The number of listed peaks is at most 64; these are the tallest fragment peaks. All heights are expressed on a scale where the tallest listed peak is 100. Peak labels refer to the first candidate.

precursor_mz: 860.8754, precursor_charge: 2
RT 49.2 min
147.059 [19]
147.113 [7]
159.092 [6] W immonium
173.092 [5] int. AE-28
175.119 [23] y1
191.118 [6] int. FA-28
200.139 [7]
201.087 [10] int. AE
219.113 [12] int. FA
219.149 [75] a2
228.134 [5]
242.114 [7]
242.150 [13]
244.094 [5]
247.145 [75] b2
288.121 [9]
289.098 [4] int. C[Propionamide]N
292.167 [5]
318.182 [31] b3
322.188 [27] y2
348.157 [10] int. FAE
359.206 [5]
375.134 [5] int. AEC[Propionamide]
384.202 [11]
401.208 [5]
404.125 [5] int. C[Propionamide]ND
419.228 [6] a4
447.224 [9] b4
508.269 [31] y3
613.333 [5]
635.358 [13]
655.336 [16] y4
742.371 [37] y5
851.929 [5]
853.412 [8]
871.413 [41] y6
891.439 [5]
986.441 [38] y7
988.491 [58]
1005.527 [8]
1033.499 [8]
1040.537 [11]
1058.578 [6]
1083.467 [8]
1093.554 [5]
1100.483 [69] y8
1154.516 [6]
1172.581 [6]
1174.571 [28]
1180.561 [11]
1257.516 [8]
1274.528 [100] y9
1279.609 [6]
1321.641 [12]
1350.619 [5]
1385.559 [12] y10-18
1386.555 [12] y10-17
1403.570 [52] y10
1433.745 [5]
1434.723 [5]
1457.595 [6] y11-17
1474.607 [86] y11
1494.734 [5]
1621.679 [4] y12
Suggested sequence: VFAEC[Propionamide]NDESFWFR, probability 90%
Modifications: propionamide on C5
Calculated mass: 1719.7351 Da
Error: +0.6 ppm
Bond coverage: 12 of 12
Protein match: OCIA domain-containing protein 1 (OCIAD1, Q9NX40)
Protein's organism: Homo sapiens
Order taken from the database: none

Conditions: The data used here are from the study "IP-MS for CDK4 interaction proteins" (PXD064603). Species: Homo sapiens. Recorded for this sample: strain: HEK-293T; material: cells; genotype: Flag empty vector; treatment: anti-Flag immunoprecipitation; time: 48 h after transfection; extract: Flag M2-agarose pull-down, SDS-PAGE. Digested with trypsin. Measured on Orbitrap Fusion Lumos (HCD).